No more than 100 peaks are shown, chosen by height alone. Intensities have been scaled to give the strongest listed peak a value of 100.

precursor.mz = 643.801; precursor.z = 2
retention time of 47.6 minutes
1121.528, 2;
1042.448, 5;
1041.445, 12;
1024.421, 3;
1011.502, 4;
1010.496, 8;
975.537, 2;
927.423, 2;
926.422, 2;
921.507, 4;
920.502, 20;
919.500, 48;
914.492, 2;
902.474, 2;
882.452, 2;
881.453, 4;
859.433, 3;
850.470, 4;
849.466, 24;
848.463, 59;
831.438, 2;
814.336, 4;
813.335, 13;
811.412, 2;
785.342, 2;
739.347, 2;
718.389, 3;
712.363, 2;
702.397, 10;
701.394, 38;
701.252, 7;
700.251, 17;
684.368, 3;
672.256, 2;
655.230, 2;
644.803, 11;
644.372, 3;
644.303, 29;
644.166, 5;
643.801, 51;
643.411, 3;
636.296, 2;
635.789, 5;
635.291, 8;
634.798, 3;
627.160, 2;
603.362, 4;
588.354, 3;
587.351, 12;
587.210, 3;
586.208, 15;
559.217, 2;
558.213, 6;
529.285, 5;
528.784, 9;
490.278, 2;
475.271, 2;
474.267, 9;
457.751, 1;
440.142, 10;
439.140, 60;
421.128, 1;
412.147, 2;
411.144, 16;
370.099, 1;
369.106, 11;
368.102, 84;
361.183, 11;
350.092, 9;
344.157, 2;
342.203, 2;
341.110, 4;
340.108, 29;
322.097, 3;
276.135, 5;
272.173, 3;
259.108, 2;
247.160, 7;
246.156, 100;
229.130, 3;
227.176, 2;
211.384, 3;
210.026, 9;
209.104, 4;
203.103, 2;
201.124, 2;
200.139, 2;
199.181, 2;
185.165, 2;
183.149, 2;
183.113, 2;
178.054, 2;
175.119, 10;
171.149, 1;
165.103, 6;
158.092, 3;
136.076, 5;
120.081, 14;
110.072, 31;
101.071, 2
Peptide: C(pyrocam)SHAFNLLDAR, probability 75%; alternatively something else, probability 25%
Interpreted peaks: 110.072 -> imm(H) | 120.081 -> imm(F) | 158.092 -> y1-NH3 | 175.119 -> y1 | 199.181 -> int(LL-CO) | 209.104 -> int(HA) | 227.176 -> int(LL) | 229.130 -> y2-NH3 | 246.156 -> y2 | 247.160 -> y2 iso1 | 340.108 -> a3 | 341.110 -> a3 iso1 | 342.203 -> int(LLD) | 344.157 -> y3-NH3 | 350.092 -> b3-H2O | 361.183 -> y3 | 368.102 -> b3 | 369.106 -> b3 iso1 | 411.144 -> a4 | 412.147 -> a4 iso1 | 421.128 -> b4-H2O | 439.140 -> b4 | 440.142 -> b4 iso1 | 474.267 -> y4 | 475.271 -> y4 iso1 | 528.784 -> y9 2+ | 529.285 -> y9 2+ iso1 | 558.213 -> a5 | 559.217 -> a5 iso1 | 586.208 -> b5 | 587.210 -> b5 iso1 | 587.351 -> y5 | 588.354 -> y5 iso1 | 634.798 -> precursor-H2O 2+ | 635.291 -> precursor-NH3 2+ | 635.789 -> precursor-NH3 2+ iso1 | 636.296 -> precursor-NH3 2+ iso2 | 643.801 -> precursor 2+ | 644.303 -> precursor 2+ iso1 | 644.803 -> precursor 2+ iso2 | 672.256 -> a6 | 684.368 -> y6-NH3 | 700.251 -> b6 | 701.252 -> b6 iso1 | 701.394 -> y6 | 702.397 -> y6 iso1 | 785.342 -> a7 | 813.335 -> b7 | 814.336 -> b7 iso1 | 831.438 -> y7-NH3 | 848.463 -> y7 | 849.466 -> y7 iso1 | 850.470 -> y7 iso2 | 902.474 -> y8-NH3 | 919.500 -> y8 | 920.502 -> y8 iso1 | 921.507 -> y8 iso2 | 926.422 -> b8 | 927.423 -> b8 iso1 | 1024.421 -> b9-NH3 | 1041.445 -> b9 | 1042.448 -> b9 iso1

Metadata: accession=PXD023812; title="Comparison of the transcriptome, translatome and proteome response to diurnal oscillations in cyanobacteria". The sample under study is from Synechocystis sp. PCC 6803 substr. GT-I. Experimental condition: strain: PCC 6803 substrain GT-I; material: cells; medium: BG-11; setting: turbidostat photobioreactor, artificial day-night light regime, 7% CO2. Protease: trypsin. Tandem mass spectra were obtained on Q Exactive HF by means of HCD fragmentation.